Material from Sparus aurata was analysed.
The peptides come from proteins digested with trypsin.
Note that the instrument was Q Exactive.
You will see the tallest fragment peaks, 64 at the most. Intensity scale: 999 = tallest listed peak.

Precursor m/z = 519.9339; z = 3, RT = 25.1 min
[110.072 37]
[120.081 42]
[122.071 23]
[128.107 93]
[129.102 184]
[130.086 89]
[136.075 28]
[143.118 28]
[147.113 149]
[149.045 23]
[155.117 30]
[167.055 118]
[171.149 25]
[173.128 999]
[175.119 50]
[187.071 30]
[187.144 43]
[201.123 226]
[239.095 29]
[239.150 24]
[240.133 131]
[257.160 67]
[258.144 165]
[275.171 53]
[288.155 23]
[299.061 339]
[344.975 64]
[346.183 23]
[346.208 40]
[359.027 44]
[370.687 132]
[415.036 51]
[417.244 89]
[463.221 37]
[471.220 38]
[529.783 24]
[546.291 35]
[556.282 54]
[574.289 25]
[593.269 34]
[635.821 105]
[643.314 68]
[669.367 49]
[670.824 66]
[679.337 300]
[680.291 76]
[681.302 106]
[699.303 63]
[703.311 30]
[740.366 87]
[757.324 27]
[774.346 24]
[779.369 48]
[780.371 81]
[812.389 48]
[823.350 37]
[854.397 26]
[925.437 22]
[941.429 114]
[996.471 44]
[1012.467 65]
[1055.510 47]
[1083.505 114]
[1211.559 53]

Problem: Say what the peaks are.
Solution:
ion	m/z
y1	147.113
y2	275.171
y3	346.208
y4	417.244
y5	546.291
y9++	529.783
y11++	635.821
y12++	679.337
b2	201.123
b3	288.155
y1-H2O	129.102
y1-NH3	130.086
y2-H2O	257.160
y2-NH3	258.144
y12-NH3++	670.824
a2	173.128

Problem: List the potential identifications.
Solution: TVSPDRNELEAAQK (0.99)
Probably mixed in: NGRVEIIANDQGNR, charge 3, m/z 519.27; its peaks: y1 175.119, y3 346.183, b5 556.282, b6 669.367, y6 703.311, y7 774.346